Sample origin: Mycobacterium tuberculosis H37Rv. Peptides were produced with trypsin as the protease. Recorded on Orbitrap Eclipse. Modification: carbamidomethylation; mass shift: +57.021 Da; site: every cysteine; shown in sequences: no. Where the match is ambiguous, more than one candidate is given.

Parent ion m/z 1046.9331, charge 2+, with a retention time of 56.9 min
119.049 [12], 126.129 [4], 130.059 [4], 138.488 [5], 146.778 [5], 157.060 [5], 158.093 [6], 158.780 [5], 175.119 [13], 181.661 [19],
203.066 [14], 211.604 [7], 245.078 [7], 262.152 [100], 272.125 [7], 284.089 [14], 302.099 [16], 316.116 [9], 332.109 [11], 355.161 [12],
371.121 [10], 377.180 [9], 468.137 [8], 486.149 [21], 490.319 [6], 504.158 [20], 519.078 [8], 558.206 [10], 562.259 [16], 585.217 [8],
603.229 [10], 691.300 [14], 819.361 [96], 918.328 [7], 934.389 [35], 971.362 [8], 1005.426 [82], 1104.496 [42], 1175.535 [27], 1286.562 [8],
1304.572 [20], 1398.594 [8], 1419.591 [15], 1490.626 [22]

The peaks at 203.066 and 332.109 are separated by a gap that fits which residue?
For a gap of 129.043, the match is glutamate (E), with residue mass 129.043.

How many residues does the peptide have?
Peptide length = 21 residues.

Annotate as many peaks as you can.
175.12 = y1+ +R | 262.15 = y2+ +S | 377.18 = y3+ +D | 562.26 = y5+ +NA | 691.30 = y6+ +E | 819.36 = y8+ +GA | 934.39 = y9+ +D | 1005.43 = y10+ +A | 1104.50 = y11+ +V | 1175.54 = y12+ +A | 1304.57 = y13+ +E | 1419.59 = y14+ +D | 1490.63 = y15+ +A | 203.07 = b2+ +SD | 332.11 = b3+ +E | 504.16 = b5+ +GD | 603.23 = b6+ +V | 918.33 = b9+ +ADE | 158.09 = y1-NH3+ | 1286.56 = y13-H2O+ | 371.12 = b4-H2O+ | 486.15 = b5-H2O+ | 585.22 = b6-H2O+ | 971.36 = b10-H2O+ | 245.08 = int. DE | 272.13 = int. GDV | 284.09 = int. DEG-H2O | 302.10 = int. DEG | 316.12 = int. ADE

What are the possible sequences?
SDEGDVADEAVADGAENADSR - 0.99